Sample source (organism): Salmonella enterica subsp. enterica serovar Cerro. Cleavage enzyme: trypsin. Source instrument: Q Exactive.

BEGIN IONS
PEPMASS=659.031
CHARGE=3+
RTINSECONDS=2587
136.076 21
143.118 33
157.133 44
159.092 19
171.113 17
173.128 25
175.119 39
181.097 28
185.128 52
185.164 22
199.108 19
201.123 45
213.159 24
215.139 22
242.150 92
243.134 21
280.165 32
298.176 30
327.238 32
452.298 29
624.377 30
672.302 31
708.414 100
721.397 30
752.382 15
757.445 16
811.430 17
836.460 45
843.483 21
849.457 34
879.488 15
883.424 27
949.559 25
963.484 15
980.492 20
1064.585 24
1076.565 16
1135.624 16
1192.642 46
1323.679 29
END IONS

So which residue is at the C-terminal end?
Arginine, symbol R.

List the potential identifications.
ALGIPTVMGADIQPSVLHR
How sure: secure, 99%

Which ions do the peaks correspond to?
175.119: y1
708.414: y6
949.559: y8
1064.585: y9
1135.624: y10
1192.642: y11
1323.679: y12
185.128: b2
242.150: b3
157.133: a2
143.118: int. LG-CO
171.113: int. LG
173.128: int. TV-CO
181.097: int. PT-H2O
185.164: int. VL-CO
199.108: int. PT
201.123: int. TV
213.159: int. VL
280.165: int. PTV-H2O
298.176: int. PTV

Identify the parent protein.
Phosphoenolpyruvate-dependent phosphotransferase system (ptsP, P37178, Salmonella typhimurium), residues 363 to 381; number of other genes with the same peptide: 2.

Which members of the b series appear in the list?
b2 and b3.